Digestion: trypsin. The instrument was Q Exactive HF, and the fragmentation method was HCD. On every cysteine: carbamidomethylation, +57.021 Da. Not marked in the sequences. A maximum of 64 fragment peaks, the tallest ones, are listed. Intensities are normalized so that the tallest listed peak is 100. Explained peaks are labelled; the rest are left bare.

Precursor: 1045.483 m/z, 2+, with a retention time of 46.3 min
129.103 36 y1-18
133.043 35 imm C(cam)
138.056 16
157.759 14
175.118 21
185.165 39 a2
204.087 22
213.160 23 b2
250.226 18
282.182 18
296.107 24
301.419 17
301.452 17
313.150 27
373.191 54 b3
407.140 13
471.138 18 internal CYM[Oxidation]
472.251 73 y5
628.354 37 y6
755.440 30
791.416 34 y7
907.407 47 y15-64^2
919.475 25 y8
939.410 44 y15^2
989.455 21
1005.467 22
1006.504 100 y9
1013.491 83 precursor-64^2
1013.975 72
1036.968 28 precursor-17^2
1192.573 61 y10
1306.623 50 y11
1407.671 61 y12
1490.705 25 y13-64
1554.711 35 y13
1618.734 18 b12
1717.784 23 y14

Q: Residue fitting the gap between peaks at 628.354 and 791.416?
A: Observed difference: 163.062. Matching residue: tyrosine (Y). Residue mass: 163.063.

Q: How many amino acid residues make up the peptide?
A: 17 residues in total.

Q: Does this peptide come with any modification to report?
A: Yes, namely oxidation on M5.

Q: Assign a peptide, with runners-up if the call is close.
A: LVCYM[Oxidation]TNWSQYRPGNGK
Confidence in the match: secure

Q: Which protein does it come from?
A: chitinase (chia.1, Q7ZVF1), residues 24 to 40.